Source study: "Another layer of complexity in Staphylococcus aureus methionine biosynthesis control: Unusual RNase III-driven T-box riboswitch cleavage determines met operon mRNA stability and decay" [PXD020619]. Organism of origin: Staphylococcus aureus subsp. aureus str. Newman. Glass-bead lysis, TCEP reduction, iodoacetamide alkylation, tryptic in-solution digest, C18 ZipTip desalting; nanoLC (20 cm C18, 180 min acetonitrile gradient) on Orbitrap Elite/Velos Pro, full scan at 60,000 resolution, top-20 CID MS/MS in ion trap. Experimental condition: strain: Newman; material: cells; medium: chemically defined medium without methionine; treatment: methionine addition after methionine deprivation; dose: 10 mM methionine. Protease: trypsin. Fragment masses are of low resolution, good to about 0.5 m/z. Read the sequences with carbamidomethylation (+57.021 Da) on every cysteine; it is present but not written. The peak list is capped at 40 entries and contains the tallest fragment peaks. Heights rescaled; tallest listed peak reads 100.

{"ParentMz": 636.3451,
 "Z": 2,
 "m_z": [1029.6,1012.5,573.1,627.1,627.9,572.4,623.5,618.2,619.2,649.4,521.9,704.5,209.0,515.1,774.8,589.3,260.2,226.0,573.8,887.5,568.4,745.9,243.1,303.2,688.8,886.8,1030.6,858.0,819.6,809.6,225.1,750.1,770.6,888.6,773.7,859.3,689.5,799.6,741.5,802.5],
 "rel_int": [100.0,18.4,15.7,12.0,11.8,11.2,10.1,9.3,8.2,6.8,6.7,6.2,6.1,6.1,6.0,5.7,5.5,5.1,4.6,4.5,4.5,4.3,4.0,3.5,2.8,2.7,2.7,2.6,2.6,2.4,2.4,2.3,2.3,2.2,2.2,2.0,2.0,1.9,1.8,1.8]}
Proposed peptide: NKPLDETVDLK, probability 0.90
Mods: none | Precursor mass error: -1.0 ppm | Protein: ATP-dependent zinc metalloprotease FtsH (ftsH, A0A0H3KEJ6) | Protein's organism: Staphylococcus aureus
Fragment ions: 225.1 b(2)-H2O, 226.0 b(2)-NH3, 260.2 y(2), 568.4 b(5), 627.1 prec-H2O++, 704.5 y(6), 802.5 y(7)-NH3, 1012.5 b(9), 1029.6 y(9), 1030.6 y(9) 13C